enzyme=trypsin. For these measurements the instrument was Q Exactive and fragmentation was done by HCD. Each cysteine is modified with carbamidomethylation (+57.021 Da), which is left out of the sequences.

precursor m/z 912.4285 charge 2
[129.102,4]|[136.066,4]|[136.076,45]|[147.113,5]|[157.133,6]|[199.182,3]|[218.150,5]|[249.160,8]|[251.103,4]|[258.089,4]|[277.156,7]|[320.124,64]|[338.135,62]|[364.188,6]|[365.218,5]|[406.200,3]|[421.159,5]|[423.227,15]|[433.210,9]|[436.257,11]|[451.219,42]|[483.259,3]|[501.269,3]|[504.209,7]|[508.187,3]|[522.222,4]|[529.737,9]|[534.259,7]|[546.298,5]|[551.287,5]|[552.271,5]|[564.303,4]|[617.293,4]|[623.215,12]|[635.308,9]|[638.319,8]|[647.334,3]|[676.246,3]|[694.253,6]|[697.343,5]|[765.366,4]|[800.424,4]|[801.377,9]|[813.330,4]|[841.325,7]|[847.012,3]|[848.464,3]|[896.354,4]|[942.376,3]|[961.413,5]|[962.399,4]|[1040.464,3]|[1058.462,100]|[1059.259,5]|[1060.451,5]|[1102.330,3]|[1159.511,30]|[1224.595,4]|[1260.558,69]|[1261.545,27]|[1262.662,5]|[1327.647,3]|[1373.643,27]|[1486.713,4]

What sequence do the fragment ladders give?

From precursor m/z 912.4285 and charge 2+, the neutral mass comes to 1822.842 Da.

y series, reading in from the C-terminus, initial value water plus a proton (19.018):
y1 147.113: +128.095 = K
y2 218.150: +71.037 = A
y3 365.218: +147.068 = F
y4 436.257: +71.039 = A
y5 551.287: +115.030 = D
y6 638.319: +87.032 = S
y7 801.377: +163.058 = Y
y8 961.413: +160.036 = C(+57.02)
y9 1058.462: +97.049 = P
y10 1159.511: +101.049 = T
y11 1260.558: +101.047 = T
y12 1373.643: +113.085 = L/I
y13 1486.713: +113.070 = L/I
The last y ion falls 337.14 short of MH+, which corresponds to a gap of unknown composition

Reading from the N-terminal end, the b series starts at a proton (1.007):
b ion 338.135: +337.128 = a gap of unknown composition
b ion 451.219: +113.084 = L/I
b ion 564.303: +113.084 = L/I

So far the sequence reads <gap 337.128>LLTTPCYSDAFAK, with masses in place of the unread parts. Read L as L or I.

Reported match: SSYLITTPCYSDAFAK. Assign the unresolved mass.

337.128 Da is SSY, whose residues add up to 337.127.
The peptide's calculated mass is 1822.845 Da.

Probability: 0.99
Peaks accounted for: y1-H2O at 129.102; immonium Y at 136.076; y1 at 147.113; y2 at 218.150; int YL-CO at 249.160; int SY at 251.103; int PC at 258.089; int YL at 277.156; b3-H2O at 320.124; b3 at 338.135; int SYL at 364.188; y3 at 365.218; a4 at 423.227; b4-H2O at 433.210; y4 at 436.257; b4 at 451.219; int PCYS at 508.187; y9^2 at 529.737; y5-NH3 at 534.259; b5-H2O at 546.298; y5 at 551.287; b5 at 564.303; int PCYSD at 623.215; y6 at 638.319; b6-H2O at 647.334; int PCYSDA at 694.253; y7 at 801.377; y8 at 961.413; y9 at 1058.462; y10 at 1159.511; y11 at 1260.558; y12 at 1373.643; y13 at 1486.713